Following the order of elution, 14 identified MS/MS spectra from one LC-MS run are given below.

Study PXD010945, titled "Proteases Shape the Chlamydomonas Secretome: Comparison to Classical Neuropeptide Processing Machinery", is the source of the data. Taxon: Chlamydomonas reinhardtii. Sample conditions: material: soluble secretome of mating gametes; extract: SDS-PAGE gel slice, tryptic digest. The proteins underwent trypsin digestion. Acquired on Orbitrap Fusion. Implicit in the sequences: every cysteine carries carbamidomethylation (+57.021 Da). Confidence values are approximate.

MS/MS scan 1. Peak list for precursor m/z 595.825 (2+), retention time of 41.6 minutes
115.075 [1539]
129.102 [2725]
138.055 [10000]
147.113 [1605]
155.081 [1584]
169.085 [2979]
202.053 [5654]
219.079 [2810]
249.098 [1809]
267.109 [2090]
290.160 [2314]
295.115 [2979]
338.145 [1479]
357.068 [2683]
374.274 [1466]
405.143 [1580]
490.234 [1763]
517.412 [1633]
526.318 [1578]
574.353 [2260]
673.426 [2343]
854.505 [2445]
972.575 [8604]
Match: AM[+15.9949]GELVEAVKK, almost certain
Chemical formula: C51H91N13O17S | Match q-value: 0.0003
Ion assignments:
y1-H2O: 129.102
y1: 147.113
b2-CH4SO: 155.081
b2: 219.079
y3: 374.274
b4: 405.143
y5: 574.353
y6: 673.426
y9: 972.575

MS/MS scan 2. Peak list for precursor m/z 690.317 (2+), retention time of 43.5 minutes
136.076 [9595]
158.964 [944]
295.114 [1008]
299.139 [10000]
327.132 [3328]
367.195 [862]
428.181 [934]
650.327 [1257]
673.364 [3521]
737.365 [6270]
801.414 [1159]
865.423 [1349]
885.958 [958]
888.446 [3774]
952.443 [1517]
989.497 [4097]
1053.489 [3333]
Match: YYTSQSSAGM[+15.9949]LR, highly likely
Chemical formula: C58H90N16O21S | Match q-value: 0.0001
Ion assignments:
imm Y: 136.076
a2: 299.139
b2: 327.132
b3: 428.181
y6: 650.327
y7-CH4SO: 673.364
y7: 737.365
y8-CH4SO: 801.414
y8: 865.423
y9-CH4SO: 888.446
y9: 952.443
y10-CH4SO: 989.497
y10: 1053.489

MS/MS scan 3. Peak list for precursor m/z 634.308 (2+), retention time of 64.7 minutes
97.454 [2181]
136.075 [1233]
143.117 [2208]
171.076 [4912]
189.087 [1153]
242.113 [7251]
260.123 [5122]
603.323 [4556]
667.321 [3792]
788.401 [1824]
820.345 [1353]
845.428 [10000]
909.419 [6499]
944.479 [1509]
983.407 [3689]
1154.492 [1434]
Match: TSAVGANPFTM[+15.9949]R, highly likely
Chemical formula: C53H86N16O18S | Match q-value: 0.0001
Ion assignments:
b2-H2O: 171.076
b2: 189.087
b3-H2O: 242.113
b3: 260.123
y5-CH4SO: 603.323
y5: 667.321
y7-CH4SO: 788.401
y8-CH4SO: 845.428
y8: 909.419

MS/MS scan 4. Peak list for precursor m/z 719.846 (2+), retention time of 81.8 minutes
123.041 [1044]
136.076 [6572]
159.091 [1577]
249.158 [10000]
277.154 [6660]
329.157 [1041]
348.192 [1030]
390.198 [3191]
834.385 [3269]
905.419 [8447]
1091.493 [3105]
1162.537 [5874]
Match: LYAWAEDTVGGEK, highly likely
Chemical formula: C65H95N15O22 | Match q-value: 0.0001
Ion assignments:
imm Y: 136.076
imm W: 159.091
a2: 249.158
b2: 277.154
b3: 348.192
y4: 390.198
y8: 834.385
y9: 905.419
y10: 1091.493
y11: 1162.537

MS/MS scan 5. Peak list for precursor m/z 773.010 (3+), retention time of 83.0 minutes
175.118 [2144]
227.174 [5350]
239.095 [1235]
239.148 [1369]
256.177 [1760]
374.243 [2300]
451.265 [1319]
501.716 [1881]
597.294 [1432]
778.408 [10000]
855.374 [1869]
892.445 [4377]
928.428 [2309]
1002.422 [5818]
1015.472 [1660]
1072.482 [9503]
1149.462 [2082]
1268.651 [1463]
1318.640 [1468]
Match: VRPEDEEM[+15.9949]FEM[+15.9949]NPTEYIR, highly likely
Chemical formula: C98H149N25O36S2 | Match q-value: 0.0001
Ion assignments:
y1: 175.118
b2-NH3: 239.148
b2: 256.177
y3: 451.265
b8 2+: 501.716
b5: 597.294
y6: 778.408
b7: 855.374
y7: 892.445
b8: 1002.422

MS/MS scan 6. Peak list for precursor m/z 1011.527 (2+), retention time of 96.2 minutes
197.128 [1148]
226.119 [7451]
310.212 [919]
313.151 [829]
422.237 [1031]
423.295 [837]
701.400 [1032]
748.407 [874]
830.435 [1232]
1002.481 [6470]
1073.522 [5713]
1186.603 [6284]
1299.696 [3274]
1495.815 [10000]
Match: DVSPQPVILAGDEGAVEVAR, highly likely
Chemical formula: C87H144N24O31 | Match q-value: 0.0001
Ion assignments:
int(PV): 197.128
int(PQ): 226.119
int(PVI): 310.212
int(SPQ): 313.151
int(PQPV): 422.237
int(PVIL): 423.295
y7: 701.400
y15 2+: 748.407
y8: 830.435
y10: 1002.481
y11: 1073.522
y12: 1186.603
y13: 1299.696
y15: 1495.815

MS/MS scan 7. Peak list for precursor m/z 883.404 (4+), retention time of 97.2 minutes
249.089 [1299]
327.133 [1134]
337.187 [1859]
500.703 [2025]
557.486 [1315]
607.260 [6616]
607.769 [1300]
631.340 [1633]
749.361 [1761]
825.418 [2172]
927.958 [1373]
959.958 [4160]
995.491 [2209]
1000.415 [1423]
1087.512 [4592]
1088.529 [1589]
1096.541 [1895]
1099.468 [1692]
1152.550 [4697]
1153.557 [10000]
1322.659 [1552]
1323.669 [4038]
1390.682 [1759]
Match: TM[+15.9949]EDAHVAEVNVANDPNVAM[+15.9949]FGVFDGHGGAEVAK, highly likely
Chemical formula: C150H228N42O53S2 | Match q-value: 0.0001
Ion assignments:
b2: 249.089
b9 2+: 500.703
b11 2+: 607.260
y7: 631.340
y9: 825.418
y19-CH4SO 2+: 927.958
y19 2+: 959.958
y11: 1087.512
b10: 1099.468
y14: 1390.682

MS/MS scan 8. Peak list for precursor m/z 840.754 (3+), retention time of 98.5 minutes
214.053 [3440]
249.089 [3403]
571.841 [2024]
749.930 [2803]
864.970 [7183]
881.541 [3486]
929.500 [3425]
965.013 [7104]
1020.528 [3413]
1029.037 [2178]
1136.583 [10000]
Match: TM[+15.9949]SQQAETEGALDRPIVLFNQR, highly likely
Chemical formula: C106H174N32O37S | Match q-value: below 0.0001
Ion assignments:
b2: 249.089
y9 2+: 571.841
y13 2+: 749.930
y15 2+: 864.970
y16 2+: 929.500
y17 2+: 965.013
y18-NH3 2+: 1020.528
y18 2+: 1029.037
y20 2+: 1136.583

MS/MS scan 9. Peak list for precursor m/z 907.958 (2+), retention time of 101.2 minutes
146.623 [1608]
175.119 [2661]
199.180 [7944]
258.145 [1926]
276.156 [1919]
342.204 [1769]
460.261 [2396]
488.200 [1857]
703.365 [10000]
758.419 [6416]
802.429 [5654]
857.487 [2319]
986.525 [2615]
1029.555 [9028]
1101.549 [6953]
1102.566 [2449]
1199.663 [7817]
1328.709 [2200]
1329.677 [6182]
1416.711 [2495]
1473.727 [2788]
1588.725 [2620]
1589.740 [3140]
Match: IIDGSDLDEVNALAVDR, almost certain
Chemical formula: C76H127N21O30 | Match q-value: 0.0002
Ion assignments:
y1: 175.119
a2: 199.180
b3: 342.204
y7: 758.419
y8: 857.487
y9: 986.525
y10: 1101.549
y12: 1329.677
y13: 1416.711
y14: 1473.727
y15: 1588.725
y15 iso1: 1589.740

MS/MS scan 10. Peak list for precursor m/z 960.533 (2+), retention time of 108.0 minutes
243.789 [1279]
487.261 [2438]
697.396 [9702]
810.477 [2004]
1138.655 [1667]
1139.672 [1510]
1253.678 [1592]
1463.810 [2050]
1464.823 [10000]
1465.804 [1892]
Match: LSAGQPLDSQLLPLPAGSR, highly likely
Chemical formula: C84H142N24O27 | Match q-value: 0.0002
Ion assignments:
y5: 487.261
y7: 697.396
y8: 810.477
y11: 1138.655
y12: 1253.678
y14: 1463.810

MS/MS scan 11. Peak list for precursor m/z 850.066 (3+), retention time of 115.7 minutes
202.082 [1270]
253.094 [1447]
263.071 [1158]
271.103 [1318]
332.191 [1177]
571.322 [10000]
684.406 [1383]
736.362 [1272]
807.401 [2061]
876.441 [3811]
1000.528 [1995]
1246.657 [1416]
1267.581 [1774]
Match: DHVALAEALDM[+15.9949]VDFESAAEVSGQK, highly likely
Chemical formula: C108H170N28O41S | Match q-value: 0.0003
Ion assignments:
b2: 253.094
y3: 332.191
b7: 736.362
b8: 807.401
y9: 876.441
y12: 1267.581

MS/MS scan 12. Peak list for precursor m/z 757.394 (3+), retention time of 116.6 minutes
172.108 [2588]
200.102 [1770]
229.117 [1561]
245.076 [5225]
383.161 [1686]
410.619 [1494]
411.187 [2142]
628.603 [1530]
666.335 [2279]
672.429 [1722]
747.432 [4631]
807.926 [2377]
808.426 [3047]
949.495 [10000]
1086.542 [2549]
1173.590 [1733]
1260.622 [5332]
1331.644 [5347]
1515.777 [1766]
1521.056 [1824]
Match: QALDEVVALASSHSDATLSSLR, highly likely
Chemical formula: C95H160N28O36 | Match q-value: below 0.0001
Ion assignments:
a2: 172.108
b2: 200.102
int(LD): 229.117
int(DE): 245.076
b4-NH3: 411.187
y13 2+: 666.335
y7: 747.432
y16 2+: 807.926
b8-H2O: 808.426
y9: 949.495
y10: 1086.542
y11: 1173.590
y12: 1260.622
y13: 1331.644
y15: 1515.777

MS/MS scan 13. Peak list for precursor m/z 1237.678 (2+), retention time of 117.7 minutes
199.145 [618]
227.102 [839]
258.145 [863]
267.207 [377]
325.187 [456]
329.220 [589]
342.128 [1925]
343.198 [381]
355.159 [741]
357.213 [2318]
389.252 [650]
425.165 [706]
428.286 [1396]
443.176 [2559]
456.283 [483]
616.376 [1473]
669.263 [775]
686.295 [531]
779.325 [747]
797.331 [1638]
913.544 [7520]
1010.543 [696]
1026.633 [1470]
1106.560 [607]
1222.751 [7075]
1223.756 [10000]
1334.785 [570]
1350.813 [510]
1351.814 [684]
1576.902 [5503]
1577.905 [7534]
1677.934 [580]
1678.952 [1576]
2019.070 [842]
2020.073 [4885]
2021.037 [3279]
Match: VVSGLPEDTPEQPVLPTVAGVTLR, highly likely
Chemical formula: C110H184N28O36 | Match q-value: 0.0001
Ion assignments:
b2: 199.145
int(SGL): 258.145
b4-H2O: 325.187
int(PED): 342.128
b4: 343.198
int(PEQ): 355.159
int(VSGL): 357.213
y3: 389.252
a5: 428.286
int(PEDT): 443.176
b5: 456.283
y6: 616.376
y9: 913.544
y10: 1026.633
y12: 1222.751
y12 iso1: 1223.756
y13: 1350.813
y13 iso1: 1351.814
y15: 1576.902
y15 iso1: 1577.905
y16: 1677.934
y19: 2019.070

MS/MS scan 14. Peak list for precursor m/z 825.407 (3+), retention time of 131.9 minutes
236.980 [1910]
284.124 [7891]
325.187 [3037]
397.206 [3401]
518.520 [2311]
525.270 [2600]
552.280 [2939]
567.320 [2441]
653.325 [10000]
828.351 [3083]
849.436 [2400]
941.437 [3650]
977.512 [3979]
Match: DPAIQQPVQLEQWLM[+15.9949]EGAYNK, highly likely
Chemical formula: C110H168N28O35S | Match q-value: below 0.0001
Ion assignments:
b3: 284.124
int(QPV): 325.187
b4: 397.206
b5: 525.270
y5: 552.280
b6: 653.325
y7: 828.351
b8: 849.436
y8: 941.437
b9: 977.512